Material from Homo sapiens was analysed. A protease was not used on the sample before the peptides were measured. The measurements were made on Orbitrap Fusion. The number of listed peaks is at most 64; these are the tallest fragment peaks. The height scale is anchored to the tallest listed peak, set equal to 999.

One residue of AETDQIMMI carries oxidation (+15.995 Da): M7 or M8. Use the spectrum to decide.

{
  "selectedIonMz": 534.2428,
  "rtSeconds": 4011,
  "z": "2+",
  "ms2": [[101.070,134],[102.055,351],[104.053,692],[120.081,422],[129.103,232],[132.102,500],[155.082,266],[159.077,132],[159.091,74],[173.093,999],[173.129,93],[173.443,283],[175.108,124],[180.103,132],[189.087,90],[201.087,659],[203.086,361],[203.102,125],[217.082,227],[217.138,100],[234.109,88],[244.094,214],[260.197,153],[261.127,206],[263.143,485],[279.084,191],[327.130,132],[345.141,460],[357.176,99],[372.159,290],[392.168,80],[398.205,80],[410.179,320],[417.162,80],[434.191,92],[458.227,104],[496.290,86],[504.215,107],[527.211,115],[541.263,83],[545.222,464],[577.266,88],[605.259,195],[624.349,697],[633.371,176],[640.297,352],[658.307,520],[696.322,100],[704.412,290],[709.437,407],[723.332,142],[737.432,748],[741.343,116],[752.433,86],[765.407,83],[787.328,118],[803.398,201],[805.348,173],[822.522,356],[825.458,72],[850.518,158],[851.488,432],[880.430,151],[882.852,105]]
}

The modification lies on M7, hence AETDQIM[Oxidation]MI. The ions y2 at 263.143 and b7 at 805.348 fit M7 and not M8.

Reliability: 98%
Assignments:
ion	m/z
a2	173.093
immonium M	104.053
b2	201.087
b6	658.307
y1	132.102
y2	263.143
b5	545.222
TDQ internal	345.141
b6-H2O	640.297
immonium E	102.055
y3	410.179
y7-CH4SO	803.398
b7	805.348
TDQ-H2O internal	327.130
b7-H2O	787.328
b7-CH4SO	741.343
b5-H2O	527.211
DQIM[Oxidation] internal	504.215
TDQI internal	458.227
DQI internal	357.176
b4	417.162
y3-H2O	392.168